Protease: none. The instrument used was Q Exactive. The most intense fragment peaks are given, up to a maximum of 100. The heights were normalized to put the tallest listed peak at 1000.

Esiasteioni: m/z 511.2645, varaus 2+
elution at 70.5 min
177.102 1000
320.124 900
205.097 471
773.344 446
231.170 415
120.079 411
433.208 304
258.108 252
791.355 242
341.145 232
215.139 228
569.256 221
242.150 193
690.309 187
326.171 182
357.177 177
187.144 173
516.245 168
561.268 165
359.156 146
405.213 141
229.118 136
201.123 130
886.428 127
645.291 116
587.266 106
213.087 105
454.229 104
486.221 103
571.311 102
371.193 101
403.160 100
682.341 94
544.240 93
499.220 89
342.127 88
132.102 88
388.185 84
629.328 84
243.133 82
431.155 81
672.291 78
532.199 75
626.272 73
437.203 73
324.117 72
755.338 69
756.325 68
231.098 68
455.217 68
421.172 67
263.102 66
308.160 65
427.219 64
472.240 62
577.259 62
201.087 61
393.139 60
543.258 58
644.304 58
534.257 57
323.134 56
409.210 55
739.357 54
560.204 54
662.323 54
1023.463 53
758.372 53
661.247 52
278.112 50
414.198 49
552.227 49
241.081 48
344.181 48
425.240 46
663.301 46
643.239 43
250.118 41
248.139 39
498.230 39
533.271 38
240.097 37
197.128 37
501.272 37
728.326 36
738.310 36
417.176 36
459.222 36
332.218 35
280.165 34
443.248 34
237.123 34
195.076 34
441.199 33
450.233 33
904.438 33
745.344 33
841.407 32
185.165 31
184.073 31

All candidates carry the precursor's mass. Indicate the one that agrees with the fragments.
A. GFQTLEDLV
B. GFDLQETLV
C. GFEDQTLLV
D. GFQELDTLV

B, namely GFDLQETLV.

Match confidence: 99%
Marked peaks: 231.170 -> y(2) +LV, 332.218 -> y(3) +T, 205.097 -> b(2) +GF, 320.124 -> b(3) +D, 433.208 -> b(4) +L, 561.268 -> b(5) +Q, 690.309 -> b(6) +E, 791.355 -> b(7) +T, 904.438 -> b(8) +L, 443.248 -> y(4)-H2O, 571.311 -> y(5)-H2O, 543.258 -> b(5)-H2O, 544.240 -> b(5)-NH3, 672.291 -> b(6)-H2O, 773.344 -> b(7)-H2O, 886.428 -> b(8)-H2O, 177.102 -> a(2), 405.213 -> a(4), 533.271 -> a(5), 187.144 -> TL-CO internal, 197.128 -> TL-H2O internal, 201.123 -> DL-CO internal, 213.087 -> ET-H2O internal, 215.139 -> TL internal, 229.118 -> DL internal, 231.098 -> ET internal, 240.097 -> QE-H2O internal, 242.150 -> LQ internal, 258.108 -> QE internal, 263.102 -> FD internal, 326.171 -> ETL-H2O internal, 341.145 -> QET-H2O internal, 344.181 -> ETL internal, 357.177 -> DLQ internal, 359.156 -> QET internal, 371.193 -> LQE internal, 472.240 -> LQET internal, 486.221 -> DLQE internal, 120.079 -> imm(F)